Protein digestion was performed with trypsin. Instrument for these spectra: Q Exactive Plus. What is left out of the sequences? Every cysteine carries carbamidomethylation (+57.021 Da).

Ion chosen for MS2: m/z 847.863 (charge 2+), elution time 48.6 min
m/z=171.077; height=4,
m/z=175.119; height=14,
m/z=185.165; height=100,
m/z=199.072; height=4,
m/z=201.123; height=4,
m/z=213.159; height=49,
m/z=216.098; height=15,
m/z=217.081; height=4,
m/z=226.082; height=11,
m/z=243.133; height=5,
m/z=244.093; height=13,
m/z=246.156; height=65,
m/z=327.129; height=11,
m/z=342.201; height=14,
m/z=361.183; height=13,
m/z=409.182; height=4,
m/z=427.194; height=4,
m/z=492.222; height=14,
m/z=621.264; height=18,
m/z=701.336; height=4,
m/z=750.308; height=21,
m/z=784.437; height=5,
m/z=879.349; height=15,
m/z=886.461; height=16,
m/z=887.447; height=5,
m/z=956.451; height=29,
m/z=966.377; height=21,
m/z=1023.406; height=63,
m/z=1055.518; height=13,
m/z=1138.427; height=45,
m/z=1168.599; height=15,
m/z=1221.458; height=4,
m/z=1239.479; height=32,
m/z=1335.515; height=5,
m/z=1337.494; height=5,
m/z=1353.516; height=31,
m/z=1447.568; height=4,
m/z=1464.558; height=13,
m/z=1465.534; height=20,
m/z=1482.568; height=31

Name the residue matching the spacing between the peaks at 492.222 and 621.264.
Peak-to-peak difference 129.042; matches glutamate (E), residue mass 129.043.

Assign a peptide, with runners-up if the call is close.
{"VIENTDGSEEEMDAR": "99%"}

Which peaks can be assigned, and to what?
175.119 y1 +R
246.156 y2 +A
361.183 y3 +D
492.222 y4 +M
621.264 y5 +E
750.308 y6 +E
879.349 y7 +E
966.377 y8 +S
1023.406 y9 +G
1138.427 y10 +D
1239.479 y11 +T
1353.516 y12 +N
1482.568 y13 +E
213.159 b2 +VI
342.201 b3 +E
1221.458 y11-18
1335.515 y12-18
1464.558 y13-18
1465.534 y13-17
185.165 a2
199.072 TD-18 internal
216.098 NT internal
217.081 TD internal
226.082 EN-18 internal
243.133 IE internal
244.093 EN internal

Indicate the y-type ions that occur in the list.
y1, y2, y3, y4, y5, y6, y7, y8, y9, y10, y11, y12 and y13.

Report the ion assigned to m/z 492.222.
That's y4 at m/z 492.222, in other words the last 4 residues (MDAR), charge 1+.

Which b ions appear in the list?
b2 and b3.